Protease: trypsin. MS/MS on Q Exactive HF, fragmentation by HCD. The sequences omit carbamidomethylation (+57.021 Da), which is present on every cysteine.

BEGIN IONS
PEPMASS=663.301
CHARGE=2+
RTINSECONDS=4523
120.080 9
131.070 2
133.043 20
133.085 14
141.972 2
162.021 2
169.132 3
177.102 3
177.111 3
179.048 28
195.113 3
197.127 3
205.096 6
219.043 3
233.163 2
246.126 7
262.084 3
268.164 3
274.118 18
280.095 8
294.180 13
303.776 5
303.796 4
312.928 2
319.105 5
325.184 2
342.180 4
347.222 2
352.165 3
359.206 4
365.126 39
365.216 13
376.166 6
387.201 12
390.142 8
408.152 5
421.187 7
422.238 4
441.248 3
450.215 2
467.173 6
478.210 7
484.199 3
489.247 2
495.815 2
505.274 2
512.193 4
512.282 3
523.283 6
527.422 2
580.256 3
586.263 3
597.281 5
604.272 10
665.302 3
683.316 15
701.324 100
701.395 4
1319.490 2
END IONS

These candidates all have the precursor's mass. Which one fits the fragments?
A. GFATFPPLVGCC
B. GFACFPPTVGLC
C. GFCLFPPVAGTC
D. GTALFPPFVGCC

Option C: GFCLFPPVAGTC.

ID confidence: 99%
Marked peaks:
* 120.080 = Imm-F
* 133.043 = Imm-C(cam)
* 169.132 = int. PV-CO
* 177.102 = a2
* 179.048 = y1
* 195.113 = int. PP
* 197.127 = int. PV
* 205.096 = b2
* 246.126 = int. CL-CO
* 262.084 = y2-H2O
* 268.164 = int. PVA
* 274.118 = int. CL
* 280.095 = y2
* 294.180 = int. PPV
* 319.105 = y3-H2O
* 325.184 = int. PVAG
* 342.180 = int. FPP
* 365.126 = b3
* 365.216 = int. PPVA
* 390.142 = y4-H2O
* 408.152 = y4
* 421.187 = int. FCL
* 422.238 = int. PPVAG
* 441.248 = int. FPPV
* 450.215 = a4
* 478.210 = b4
* 523.283 = int. PPVAGT
* 586.263 = y6-H2O
* 604.272 = y6
* 683.316 = y7-H2O
* 701.324 = y7